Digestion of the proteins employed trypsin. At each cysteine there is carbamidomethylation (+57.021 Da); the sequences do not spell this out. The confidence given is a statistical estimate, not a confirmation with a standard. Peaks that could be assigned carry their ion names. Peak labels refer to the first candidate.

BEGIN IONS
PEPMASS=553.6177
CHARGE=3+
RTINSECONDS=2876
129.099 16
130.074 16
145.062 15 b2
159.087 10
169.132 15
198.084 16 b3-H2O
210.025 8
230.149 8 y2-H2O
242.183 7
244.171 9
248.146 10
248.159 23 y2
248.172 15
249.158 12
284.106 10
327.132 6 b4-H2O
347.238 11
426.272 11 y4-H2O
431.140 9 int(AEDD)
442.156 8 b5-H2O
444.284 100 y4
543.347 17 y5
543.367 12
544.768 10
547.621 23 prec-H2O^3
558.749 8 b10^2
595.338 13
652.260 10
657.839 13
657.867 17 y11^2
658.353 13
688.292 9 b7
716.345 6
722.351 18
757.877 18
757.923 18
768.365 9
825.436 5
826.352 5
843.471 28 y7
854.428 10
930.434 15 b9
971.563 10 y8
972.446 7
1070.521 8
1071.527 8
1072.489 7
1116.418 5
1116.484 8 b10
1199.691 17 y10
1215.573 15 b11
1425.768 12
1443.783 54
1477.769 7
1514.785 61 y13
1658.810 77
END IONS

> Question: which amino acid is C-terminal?
The residue is lysine (K).

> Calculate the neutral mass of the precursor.
1657.831 Da, from (m/z − 1.00728) × 3.

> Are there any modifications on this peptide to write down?
Negative.

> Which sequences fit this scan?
{"GSAEDDLKNWVPVTK": 0.99}